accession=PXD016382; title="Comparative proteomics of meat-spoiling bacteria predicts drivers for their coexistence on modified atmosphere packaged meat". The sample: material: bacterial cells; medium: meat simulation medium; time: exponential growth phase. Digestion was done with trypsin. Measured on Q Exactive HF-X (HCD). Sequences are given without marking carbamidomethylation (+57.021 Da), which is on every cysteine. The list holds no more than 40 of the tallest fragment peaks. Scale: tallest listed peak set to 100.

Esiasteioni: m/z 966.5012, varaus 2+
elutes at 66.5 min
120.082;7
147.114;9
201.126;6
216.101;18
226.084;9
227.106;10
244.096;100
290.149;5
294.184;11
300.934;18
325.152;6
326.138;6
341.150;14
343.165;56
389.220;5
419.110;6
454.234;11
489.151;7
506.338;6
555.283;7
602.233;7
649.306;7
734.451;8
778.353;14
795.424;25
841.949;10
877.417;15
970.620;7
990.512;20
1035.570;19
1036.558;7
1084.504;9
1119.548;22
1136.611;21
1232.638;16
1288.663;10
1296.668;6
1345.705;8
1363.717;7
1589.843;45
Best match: NEVPENLTWDLDVIFK
Confidence: confident, 99%
Not ruled out: none found
Molecular formula: C89H134N20O28
Monoisotopic mass: 1930.9676 Da
Precursor mass error: +10.5 ppm
Intensity explained: 65%
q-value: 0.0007
Species: Carnobacterium divergens
Residues whose order the peaks leave open: N1-E2, P4-L7, W9-D10, L11-D12, V13-I14
Annotated peaks: 120.082 -> imm(F) | 147.114 -> y1+ | 216.101 -> a2+ | 226.084 -> b2-H2O+ | 227.106 -> internal PE | 244.096 -> b2+ | 294.184 -> y2+ | 325.152 -> b3-H2O+ | 326.138 -> b3-NH3+ | 341.150 -> internal PEN | 343.165 -> b3+ | 454.234 -> internal PENL | 506.338 -> y4+ | 555.283 -> internal PENLT | 734.451 -> y6+ | 795.424 -> y13++ | 1035.570 -> y8+ | 1136.611 -> y9+ | 1589.843 -> y13+